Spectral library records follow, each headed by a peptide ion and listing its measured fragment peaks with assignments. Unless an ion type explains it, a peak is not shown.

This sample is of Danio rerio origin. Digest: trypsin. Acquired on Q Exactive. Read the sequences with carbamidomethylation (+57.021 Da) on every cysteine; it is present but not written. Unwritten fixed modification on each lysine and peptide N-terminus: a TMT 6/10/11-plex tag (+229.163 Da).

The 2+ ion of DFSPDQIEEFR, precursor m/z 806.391
120.08 | 0.33 imm(F)
175.12 | 0.38 y1
230.17 | 0.88 tag ion
322.19 | 1.00 y2
341.15 | 0.65 int. PDQ
345.20 | 0.70 b1
579.30 | 0.73 b3
791.38 | 0.39 b5
821.41 | 0.73 y6
919.44 | 0.72 b6
1267.59 | 0.62 y10
Confidence: 99%